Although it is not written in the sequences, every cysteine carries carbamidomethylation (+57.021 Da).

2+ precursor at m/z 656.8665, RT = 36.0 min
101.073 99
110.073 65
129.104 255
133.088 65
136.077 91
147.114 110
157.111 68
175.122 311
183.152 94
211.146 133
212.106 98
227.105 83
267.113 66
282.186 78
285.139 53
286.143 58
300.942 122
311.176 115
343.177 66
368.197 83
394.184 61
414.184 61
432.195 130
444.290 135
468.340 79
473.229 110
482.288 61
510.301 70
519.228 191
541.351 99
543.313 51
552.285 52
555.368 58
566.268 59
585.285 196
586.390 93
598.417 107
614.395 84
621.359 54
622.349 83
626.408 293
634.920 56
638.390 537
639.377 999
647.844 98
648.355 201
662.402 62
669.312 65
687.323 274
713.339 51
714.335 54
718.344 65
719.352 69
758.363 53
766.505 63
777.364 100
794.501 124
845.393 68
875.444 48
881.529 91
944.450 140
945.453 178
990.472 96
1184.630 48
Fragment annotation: [(129.104, "y1-H2O"), (147.114, "y1"), (414.184, "y4-H2O"), (432.195, "y4"), (468.340, "b4"), (519.228, "y5"), (555.368, "b5"), (626.408, "b6"), (648.355, "p-NH3++"), (669.312, "y7-H2O"), (687.323, "y7"), (758.363, "y8"), (766.505, "a8"), (794.501, "b8"), (845.393, "y9"), (881.529, "b9")]
Sequence: RVVISAPASGD[Dehydrated]MK (confidence 80%)
Neutral mass: 1311.718 Da

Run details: Conditions of this sample: material: bacterial cells; medium: meat simulation medium; time: exponential growth phase. Cleaved with trypsin. Acquisition: HCD on Q Exactive HF-X.